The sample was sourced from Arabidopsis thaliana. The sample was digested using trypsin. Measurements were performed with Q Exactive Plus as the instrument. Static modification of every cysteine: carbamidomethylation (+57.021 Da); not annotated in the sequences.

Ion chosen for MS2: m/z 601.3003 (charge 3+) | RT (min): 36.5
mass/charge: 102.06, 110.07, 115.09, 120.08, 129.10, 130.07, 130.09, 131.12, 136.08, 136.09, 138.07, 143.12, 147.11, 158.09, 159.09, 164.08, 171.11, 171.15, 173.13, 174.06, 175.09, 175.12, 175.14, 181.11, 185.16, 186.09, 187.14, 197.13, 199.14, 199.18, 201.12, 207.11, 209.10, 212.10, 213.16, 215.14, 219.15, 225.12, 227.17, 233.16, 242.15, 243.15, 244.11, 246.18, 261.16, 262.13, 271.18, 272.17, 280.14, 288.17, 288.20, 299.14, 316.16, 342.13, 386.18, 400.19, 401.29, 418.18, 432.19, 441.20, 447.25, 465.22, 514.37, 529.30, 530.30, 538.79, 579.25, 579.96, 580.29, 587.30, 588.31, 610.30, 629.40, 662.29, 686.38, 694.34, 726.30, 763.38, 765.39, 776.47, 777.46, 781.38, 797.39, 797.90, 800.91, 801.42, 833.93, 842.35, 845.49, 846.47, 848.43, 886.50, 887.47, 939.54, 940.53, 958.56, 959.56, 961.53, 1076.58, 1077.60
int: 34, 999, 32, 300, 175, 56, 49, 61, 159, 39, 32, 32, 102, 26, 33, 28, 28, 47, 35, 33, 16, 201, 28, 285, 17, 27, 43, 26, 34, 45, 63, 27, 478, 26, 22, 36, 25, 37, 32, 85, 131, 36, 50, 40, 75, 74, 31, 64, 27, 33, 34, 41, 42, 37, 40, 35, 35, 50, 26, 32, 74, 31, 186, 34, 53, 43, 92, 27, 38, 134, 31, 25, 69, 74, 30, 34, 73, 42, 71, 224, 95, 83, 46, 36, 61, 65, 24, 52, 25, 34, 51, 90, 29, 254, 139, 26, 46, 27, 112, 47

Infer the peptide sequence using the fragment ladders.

In neutral form, the 3+ precursor at m/z 601.3003 has a mass of 1800.879 Da.

In the y series, reading runs from the C-terminus and begins at water plus a proton (19.018):
y1 175.12: +156.10 = R
y2 288.20: +113.08 = L/I
y3 401.29: +113.09 = L/I
y4 514.37: +113.08 = L/I
y5 629.40: +115.03 = D
y6 776.47: +147.07 = F
y7 939.54: +163.07 = Y
Remaining mass between the last y ion and MH+: 862.35 = a gap that this step does not resolve

Series: b; read from: N-terminus; start: a proton (1.007):
b2 209.10: +208.09 = a gap that fits A + H (order open)
b3 280.14: +71.04 = A
b? 465.22: +185.08 = a gap that fits A + N, or G + Q (order open)
b? 579.25: +114.03 = N
b? 726.30: +147.05 = M(+15.99)

Joining the ladders at b 726.30 and y 939.54: 137.05 = H

The steps fix (208.09 Da)A(185.08 Da)NM(+15.99)HYFDLLLR, where a mass stands for residues that they leave open. L is written for L/I.

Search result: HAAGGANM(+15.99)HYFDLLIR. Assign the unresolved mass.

208.09: HA, 208.096 by calculation
185.08: GGA, 185.080 by calculation
Whole peptide: calculated 1800.873 Da, measured 1800.879.

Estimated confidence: confident, 99%
Peak identities: 110.07 [H immonium], 120.08 [F immonium], 136.08 [Y immonium], 158.09 [y1-NH3], 175.12 [y1], 181.11 [a2], 186.09 [int(AN)], 209.10 [b2], 262.13 [b3-H2O], 271.18 [y2-NH3], 280.14 [b3], 288.20 [y2], 401.29 [y3], 432.19 [b9 2+], 465.22 [b6], 514.37 [y4], 538.79 [y8 2+], 579.25 [b7], 629.40 [y5], 726.30 [b8], 776.47 [y6], 797.39 [y14 2+], 939.54 [y7], 1076.58 [y8]